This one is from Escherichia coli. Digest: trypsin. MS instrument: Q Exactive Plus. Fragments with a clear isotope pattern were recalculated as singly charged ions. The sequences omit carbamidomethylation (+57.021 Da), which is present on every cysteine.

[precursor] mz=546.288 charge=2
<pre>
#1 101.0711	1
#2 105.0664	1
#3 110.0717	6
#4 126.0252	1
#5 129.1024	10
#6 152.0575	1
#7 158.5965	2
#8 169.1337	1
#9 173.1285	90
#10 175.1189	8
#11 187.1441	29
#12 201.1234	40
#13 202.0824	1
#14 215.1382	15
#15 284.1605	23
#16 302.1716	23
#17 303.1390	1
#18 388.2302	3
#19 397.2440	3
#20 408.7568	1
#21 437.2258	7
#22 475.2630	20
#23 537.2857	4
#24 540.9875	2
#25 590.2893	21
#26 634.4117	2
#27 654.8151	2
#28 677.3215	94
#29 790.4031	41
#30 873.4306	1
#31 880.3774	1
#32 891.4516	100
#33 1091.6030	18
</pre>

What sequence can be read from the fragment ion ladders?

The precursor appears at m/z 546.288 with charge 2+; its neutral mass is 1090.561 Da.

y series, C-terminal residue first, counted from water plus a proton (19.018):
y1 175.1189: +156.1011 = R
y? 388.2302: +213.1113 = maybe G + R, or N + V; order not shown
y? 475.2630: +87.0328 = S
y? 590.2893: +115.0263 = D
y? 677.3215: +87.0322 = S
y? 790.4031: +113.0816 = L/I
y? 891.4516: +101.0485 = T
From the final y ion to the whole peptide (MH+): 200.12 = maybe L/I + S, or T + V; order not shown

Beginning at a proton (1.007), read the b ions from the N-terminus:
b2 201.1234: +200.1161 = maybe L/I + S, or T + V; order not shown
b3 302.1716: +101.0482 = T

These steps get as far as [200.1161 Da]TLSDS[213.1113 Da]R, leaving the gaps open. Read L as L or I.

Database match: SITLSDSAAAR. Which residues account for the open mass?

200.1161: SI, 200.116 by calculation
213.1113: AAA, 213.111 by calculation
Peptide mass: 1090.562 Da (calculated).

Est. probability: 99%
Peak assignments: y1 (175.1189), y4 (388.2302), y5 (475.2630), y6 (590.2893), y7 (677.3215), y8 (790.4031), y9 (891.4516), b2 (201.1234), b3 (302.1716), y9-H2O 2+ (437.2258), b3-H2O (284.1605), b4-H2O (397.2440), a2 (173.1285), precursor-H2O 2+ (537.2857), internal-IT-CO (187.1441), internal-IT (215.1382)